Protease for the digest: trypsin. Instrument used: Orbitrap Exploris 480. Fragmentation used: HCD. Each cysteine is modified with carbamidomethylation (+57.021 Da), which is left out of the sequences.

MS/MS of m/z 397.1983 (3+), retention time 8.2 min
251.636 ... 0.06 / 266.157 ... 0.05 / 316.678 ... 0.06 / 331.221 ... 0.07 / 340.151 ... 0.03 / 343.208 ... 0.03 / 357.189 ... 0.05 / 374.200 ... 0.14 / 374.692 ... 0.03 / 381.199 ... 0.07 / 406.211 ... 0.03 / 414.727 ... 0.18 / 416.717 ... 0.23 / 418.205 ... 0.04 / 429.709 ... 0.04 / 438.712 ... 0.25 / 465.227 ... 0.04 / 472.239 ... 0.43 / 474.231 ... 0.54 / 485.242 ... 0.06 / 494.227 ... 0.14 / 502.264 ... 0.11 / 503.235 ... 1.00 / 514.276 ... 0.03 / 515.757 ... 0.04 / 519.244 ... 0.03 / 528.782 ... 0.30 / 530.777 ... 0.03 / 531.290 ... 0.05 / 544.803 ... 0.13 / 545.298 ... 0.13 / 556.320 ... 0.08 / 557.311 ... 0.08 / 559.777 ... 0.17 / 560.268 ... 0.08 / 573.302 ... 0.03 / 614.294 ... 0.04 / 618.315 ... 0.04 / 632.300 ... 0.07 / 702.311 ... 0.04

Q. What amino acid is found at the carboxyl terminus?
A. The residue is arginine (R).

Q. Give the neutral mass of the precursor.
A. 1188.573 Da, which is the difference m/z − 1.00728 multiplied by 3.

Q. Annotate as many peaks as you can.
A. 331.22 = y_2, 266.16 = y_4++, 438.71 = y_7++, 503.24 = y_8++, 559.78 = y_9++, 514.28 = y_4-NH3, 429.71 = y_7-H2O++, 494.23 = y_8-H2O++, 357.19 = internal-AER

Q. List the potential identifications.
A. ALEESEAERR
Match probability: 99%

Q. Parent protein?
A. histidine kinase (BHS09_19160, A0AAE6KT63), residues 324 to 333 (other genes whose proteins hold it: 1).

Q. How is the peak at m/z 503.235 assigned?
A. The peak at m/z 503.235 comes from y_8++, that is, the last 8 residues (EESEAERR), charge 2+.